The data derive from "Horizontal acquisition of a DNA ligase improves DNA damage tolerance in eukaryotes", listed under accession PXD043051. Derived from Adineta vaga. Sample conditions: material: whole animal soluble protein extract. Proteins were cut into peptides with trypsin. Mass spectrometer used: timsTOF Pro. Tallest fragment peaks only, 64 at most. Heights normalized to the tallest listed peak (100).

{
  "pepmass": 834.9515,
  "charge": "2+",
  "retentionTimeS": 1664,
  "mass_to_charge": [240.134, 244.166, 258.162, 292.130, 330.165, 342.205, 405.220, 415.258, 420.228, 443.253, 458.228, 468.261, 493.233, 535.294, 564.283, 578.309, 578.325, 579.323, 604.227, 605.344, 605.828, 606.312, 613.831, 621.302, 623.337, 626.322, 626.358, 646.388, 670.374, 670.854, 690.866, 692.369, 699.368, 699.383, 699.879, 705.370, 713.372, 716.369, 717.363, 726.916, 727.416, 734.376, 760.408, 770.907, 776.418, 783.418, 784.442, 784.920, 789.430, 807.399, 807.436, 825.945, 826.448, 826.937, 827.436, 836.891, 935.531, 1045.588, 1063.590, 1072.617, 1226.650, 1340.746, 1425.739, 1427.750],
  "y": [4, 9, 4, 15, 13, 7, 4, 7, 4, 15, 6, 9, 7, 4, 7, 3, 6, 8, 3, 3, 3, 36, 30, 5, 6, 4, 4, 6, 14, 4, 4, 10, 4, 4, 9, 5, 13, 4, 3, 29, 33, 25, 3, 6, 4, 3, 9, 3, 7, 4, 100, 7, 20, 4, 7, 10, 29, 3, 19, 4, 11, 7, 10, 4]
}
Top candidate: TDILYQKPLESHPK
ID confidence: very strong
Not ruled out: nothing close
PTMs: none
Calculated monoisotopic mass: 1667.8883 Da
Matched intensity: 74%
Observed mass: 1667.888 Da
Order not shown by the fragments: P8-L9, S11-H12, P13-K14
What each peak is: {"y2": 244.17, "y4": 468.26, "y7": 807.44, "y8": 935.53, "y9": 1063.59, "y10": 1226.65, "y10^2": 613.83, "y11^2": 670.37, "y12^2": 726.92, "y13^2": 784.44, "b3": 330.17, "b4": 443.25, "b5": 606.31, "b6": 734.38, "b9": 1072.62, "b12": 1425.74, "b12^2": 713.37, "y6-H2O": 692.37, "y7-H2O": 789.43, "y9-H2O": 1045.59, "b6-H2O": 716.37, "a4": 415.26, "prec-H2O^2": 825.95, "prec-NH3^2": 826.45, "int YQ": 292.13, "int DIL": 342.21, "int YQK": 420.23, "y12^2 isotope": 727.42}